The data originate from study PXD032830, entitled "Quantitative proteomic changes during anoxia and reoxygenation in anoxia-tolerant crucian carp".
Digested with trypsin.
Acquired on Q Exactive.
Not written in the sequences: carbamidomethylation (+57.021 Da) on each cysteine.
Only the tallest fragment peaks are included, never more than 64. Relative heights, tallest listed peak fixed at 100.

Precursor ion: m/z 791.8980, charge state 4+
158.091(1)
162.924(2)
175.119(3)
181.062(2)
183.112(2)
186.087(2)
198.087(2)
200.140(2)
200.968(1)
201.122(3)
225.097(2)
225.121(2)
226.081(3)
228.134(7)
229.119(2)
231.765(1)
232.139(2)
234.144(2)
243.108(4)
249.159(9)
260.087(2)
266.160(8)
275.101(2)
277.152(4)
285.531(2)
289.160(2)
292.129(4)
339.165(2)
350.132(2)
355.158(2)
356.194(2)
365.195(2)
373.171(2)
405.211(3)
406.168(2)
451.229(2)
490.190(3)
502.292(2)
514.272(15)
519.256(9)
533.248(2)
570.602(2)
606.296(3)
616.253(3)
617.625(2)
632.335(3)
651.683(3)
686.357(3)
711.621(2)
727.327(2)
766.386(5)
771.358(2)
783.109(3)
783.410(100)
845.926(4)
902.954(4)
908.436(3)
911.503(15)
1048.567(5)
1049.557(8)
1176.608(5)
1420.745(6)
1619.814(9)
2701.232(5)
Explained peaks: 175.119 [y1 +R] | 232.139 [y2 +G] | 289.160 [y3 +G] | 514.272 [y5 +PQ] | 686.357 [y7 +TA] | 783.410 [y8 +P] | 911.503 [y9 +K] | 1048.567 [y10 +H] | 1176.608 [y11 +Q] | 1619.814 [y16] | 845.926 [y17++ +A] | 902.954 [y18++ +N] | 277.152 [b2 +IY] | 405.211 [b3 +Q] | 519.256 [b4 +N] | 632.335 [b5 +I] | 158.091 [y1-NH3] | 766.386 [y8-NH3] | 249.159 [a2] | 183.112 [internal-SL-H2O] | 186.087 [internal-NA] | 200.140 [internal-NI-CO] | 201.122 [internal-SL] | 228.134 [internal-NI] | 229.119 [internal-LD] | 243.108 [internal-QN] | 260.087 [internal-DGS] | 266.160 [internal-HK] | 292.129 [internal-YQ] | 356.194 [internal-QNI] | 373.171 [internal-DGSL] | 406.168 [internal-YQN]
Shortlist: {"IYQNIQDGSLDLNAAESGVQHKPTAPQGGR": "very strong, 99%"}
Modified residues: none
Theoretical neutral mass: 3163.5647 Da
Precursor error: -0.6 ppm
Matched intensity: 74%
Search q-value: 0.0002
Observed mass: 3163.563 Da
Order taken from the database: I1-Y2, Q6-L12, A15-V19, T24-A25, P26-Q27